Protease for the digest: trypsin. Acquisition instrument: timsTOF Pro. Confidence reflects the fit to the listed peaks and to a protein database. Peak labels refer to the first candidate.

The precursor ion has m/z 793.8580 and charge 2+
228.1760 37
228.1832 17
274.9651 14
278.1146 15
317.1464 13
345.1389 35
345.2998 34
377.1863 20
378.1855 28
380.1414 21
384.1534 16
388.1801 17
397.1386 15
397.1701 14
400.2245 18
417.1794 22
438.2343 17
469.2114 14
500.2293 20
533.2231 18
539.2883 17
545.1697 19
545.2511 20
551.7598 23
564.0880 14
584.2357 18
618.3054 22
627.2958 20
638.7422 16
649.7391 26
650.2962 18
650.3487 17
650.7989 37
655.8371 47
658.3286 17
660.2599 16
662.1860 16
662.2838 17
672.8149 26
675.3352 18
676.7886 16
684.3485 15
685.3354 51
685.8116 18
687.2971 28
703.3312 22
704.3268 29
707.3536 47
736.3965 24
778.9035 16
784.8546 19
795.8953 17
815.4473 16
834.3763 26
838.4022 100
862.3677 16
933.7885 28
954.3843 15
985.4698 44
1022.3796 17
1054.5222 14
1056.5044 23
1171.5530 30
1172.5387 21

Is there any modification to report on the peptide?
No, none to report.

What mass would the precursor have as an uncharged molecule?
The calculation (m/z − 1.00728) × 2 returns 1585.701 Da.

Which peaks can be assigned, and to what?
a4 317.15
b4 345.14
b7-H2O 584.24
y12^2+ 650.30
y6 675.34
y13^2+ 685.81
precursor-H2O^2+ 784.85
y7 838.40
y8 985.47
y9 1056.50

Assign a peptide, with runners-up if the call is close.
* TDAGADAFYANLSDR [secure]

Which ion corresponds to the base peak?
m/z: 838.4022 | Ion: y7 | Description: the last 7 residues (YANLSDR), charge 1+

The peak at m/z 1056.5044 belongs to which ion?
m/z 1056.5044 corresponds to y9, i.e. the last 9 residues (AFYANLSDR), charge 1+.